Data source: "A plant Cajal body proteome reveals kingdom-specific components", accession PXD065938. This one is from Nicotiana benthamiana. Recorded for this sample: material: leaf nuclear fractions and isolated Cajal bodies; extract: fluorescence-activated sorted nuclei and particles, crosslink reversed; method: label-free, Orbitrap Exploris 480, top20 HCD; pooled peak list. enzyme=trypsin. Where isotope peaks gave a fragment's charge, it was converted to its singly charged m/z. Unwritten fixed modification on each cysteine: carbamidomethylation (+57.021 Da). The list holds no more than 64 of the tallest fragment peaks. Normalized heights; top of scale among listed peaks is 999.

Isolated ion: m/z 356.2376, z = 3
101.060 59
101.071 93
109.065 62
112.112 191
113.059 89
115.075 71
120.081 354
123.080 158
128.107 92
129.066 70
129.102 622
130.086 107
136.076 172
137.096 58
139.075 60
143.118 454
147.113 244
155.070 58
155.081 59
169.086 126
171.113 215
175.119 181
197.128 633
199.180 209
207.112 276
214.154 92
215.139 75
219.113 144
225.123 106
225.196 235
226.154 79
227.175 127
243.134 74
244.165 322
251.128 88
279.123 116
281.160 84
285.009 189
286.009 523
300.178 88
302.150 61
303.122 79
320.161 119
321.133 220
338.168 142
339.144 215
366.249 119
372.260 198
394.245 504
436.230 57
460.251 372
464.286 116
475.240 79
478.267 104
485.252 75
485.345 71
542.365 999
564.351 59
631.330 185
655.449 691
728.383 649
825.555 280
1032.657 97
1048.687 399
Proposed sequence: QLGLLGIKPK
How sure: 0.99
Precursor error: -0.0 ppm | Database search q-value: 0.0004 | Measured neutral mass: 1065.691 Da | Order taken from the database: Q1-L2, G3-L4
Peak labels:
ion	m/z
a1	101.071
y1-H2O	129.102
y1-NH3	130.086
y1	147.113
a2	214.154
b2-NH3	225.123
y2-H2O	226.154
y2	244.165
b3-H2O	281.160
y3	372.260
b4-H2O	394.245
y4	485.345
y5	542.365
b6-H2O	564.351
y6	655.449
y8	825.555